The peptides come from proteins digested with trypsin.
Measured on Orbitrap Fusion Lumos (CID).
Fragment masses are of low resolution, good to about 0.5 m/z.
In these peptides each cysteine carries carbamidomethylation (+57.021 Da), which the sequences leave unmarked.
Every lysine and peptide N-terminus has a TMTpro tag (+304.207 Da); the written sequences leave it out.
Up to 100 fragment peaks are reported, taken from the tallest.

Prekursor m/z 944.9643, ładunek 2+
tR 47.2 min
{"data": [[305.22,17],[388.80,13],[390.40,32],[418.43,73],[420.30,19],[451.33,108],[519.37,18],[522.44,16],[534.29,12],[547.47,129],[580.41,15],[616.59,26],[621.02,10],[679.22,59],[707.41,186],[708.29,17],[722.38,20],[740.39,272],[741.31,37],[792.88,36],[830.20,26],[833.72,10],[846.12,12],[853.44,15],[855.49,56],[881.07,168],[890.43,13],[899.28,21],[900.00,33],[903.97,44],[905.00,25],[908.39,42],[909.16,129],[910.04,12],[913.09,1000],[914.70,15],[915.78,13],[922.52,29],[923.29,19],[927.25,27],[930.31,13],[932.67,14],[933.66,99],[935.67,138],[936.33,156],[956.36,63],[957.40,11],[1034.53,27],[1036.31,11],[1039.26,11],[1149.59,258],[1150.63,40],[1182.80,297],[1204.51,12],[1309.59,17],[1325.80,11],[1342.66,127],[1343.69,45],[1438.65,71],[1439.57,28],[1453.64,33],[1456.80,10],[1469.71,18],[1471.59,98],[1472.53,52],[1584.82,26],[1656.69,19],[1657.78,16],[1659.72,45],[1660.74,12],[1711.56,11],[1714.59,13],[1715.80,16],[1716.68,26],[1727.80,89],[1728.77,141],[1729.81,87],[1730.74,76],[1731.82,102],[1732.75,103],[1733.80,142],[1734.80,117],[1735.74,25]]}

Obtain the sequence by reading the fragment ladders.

The 2+ precursor at m/z 944.9643 corresponds to a neutral mass of 1887.914 Da.

The y series goes from the C-terminus, and its starting value is water plus a proton (19.018):
y1 451.33: +432.31 = K(+304.21)
y3 740.39: +289.06 = a gap that could be C(+57.02) + E
y4 855.49: +115.10 = D
y5 956.36: +100.87 = T
y7 1182.80: +226.44 = a gap that could be E + P, or L/I + L/I
y8 1342.66: +159.86 = C(+57.02)
y9 1471.59: +128.93 = E
Delta mass, final y ion to intact peptide (MH+): 417.33 = L/I with the terminal +304.21

The b series is read from the N-terminus and starts from a proton (1.007):
b1 418.43: +417.42 = L/I with the terminal +304.21
b2 547.47: +129.04 = E
b3 707.41: +159.94 = C(+57.02)
b5 933.66: +226.25 = a gap that could be E + P, or L/I + L/I
b6 1034.53: +100.87 = T
b7 1149.59: +115.06 = D
b9 1438.65: +289.06 = a gap that could be C(+57.02) + E
The last b ion falls 432.26 short of MH+ minus water, which corresponds to K(+304.21)

Putting the steps together: LEC(226.25 Da)TD(289.06 Da)K. This is not a full sequence. Read L as L or I.

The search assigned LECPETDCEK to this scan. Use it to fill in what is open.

PE weighs 226.095, for the gap of 226.25.
C(+57.02)E weighs 289.073, for the gap of 289.06.
Its calculated mass is 1887.920 Da, and the precursor gives 1887.914.

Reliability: confident
Peak annotations: 390.40 a1; 418.43 b1; 451.33 y1; 547.47 b2; 707.41 b3; 708.29 b3 isotope; 722.38 y3-H2O; 740.39 y3; 741.31 y3 isotope; 855.49 y4; 933.66 b5; 936.33 prec-H2O++; 956.36 y5; 957.40 y5 isotope; 1034.53 b6; 1149.59 b7; 1150.63 b7 isotope; 1182.80 y7; 1342.66 y8; 1343.69 y8 isotope; 1438.65 b9; 1439.57 b9 isotope; 1453.64 y9-H2O; 1471.59 y9; 1472.53 y9 isotope